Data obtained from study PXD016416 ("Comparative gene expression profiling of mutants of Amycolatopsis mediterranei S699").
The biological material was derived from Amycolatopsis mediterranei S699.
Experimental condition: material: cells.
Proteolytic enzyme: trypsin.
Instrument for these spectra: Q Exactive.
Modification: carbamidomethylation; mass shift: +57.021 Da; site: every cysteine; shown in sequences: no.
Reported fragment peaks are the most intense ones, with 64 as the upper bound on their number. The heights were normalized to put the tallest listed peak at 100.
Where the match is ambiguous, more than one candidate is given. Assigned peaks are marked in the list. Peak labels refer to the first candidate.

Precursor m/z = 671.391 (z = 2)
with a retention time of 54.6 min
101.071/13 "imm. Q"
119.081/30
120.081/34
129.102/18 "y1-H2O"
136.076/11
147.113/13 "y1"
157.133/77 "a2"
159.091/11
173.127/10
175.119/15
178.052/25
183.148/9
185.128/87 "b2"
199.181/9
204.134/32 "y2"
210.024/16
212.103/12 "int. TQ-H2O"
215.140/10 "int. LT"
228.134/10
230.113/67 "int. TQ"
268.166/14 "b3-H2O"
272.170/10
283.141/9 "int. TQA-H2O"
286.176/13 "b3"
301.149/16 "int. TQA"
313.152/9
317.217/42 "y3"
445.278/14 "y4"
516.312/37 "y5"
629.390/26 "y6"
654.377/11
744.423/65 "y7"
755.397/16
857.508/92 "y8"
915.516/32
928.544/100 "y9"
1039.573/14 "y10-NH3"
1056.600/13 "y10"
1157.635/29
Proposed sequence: ALTQALDLAQLGK
Certainty: 99%
Mods: none
Cleavages seen: 11 of 12
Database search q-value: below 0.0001
Organism: Amycolatopsis mediterranei
Order not fixed by the main ion series: A1-L2